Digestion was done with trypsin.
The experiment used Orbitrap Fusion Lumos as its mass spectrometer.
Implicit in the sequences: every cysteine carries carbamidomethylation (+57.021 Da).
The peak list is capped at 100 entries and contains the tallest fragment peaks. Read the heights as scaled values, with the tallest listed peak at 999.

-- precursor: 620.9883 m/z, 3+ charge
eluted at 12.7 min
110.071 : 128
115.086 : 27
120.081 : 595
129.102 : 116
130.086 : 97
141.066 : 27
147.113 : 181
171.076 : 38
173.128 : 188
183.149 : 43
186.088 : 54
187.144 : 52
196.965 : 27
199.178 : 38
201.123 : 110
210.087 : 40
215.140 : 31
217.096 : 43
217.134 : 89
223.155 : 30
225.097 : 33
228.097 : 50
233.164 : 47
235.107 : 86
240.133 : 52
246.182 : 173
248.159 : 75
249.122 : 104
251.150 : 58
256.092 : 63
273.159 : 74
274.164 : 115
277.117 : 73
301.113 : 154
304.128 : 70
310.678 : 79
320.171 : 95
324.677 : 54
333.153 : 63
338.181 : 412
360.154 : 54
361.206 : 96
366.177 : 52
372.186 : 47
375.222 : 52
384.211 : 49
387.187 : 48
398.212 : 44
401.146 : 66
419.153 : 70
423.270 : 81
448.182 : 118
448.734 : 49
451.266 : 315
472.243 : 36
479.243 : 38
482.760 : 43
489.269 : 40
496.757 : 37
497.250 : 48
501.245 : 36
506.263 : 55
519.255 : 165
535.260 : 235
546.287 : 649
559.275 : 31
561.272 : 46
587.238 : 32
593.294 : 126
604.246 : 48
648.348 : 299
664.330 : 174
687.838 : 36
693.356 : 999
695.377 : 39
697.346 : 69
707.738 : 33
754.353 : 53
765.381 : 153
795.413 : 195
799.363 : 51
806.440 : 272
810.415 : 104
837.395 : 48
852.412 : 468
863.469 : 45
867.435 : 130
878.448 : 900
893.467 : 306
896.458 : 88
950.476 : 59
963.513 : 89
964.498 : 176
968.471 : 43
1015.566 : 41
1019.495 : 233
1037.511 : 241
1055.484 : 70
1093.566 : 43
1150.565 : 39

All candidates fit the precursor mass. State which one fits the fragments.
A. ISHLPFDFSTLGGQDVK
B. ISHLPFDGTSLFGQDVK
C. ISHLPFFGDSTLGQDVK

Option B, ISHLPFDGTSLFGQDVK. b and y ions that find a matching peak: 11 for A, 15 for B and 10 for C.

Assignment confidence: 0.99
Marked peaks: y6 693.356 | y5 546.287 | F immonium 120.081 | b3 338.181 | b4 451.266 | y8 893.467 | y7 806.440 | b10-H2O 1037.511 | a2 173.128 | y1 147.113 | y2 246.182 | b10-H2O++ 519.255 | internal GQD 301.113 | b8 867.435 | H immonium 110.071 | internal FGQD 448.182 | y1-H2O 129.102 | b2 201.123 | b7 810.415 | y1-NH3 130.086 | y3 361.206 | b3-H2O 320.171 | b4-H2O++ 217.134 | a4 423.270 | internal FGQ 333.153 | b9-H2O 950.476 | internal HL 251.150 | internal PFD 360.154 | internal GQ 186.088 | b9 968.471 | y4 489.269 | b6 695.377 | y4-NH3 472.243 | internal SH 225.097 | internal HL-CO 223.155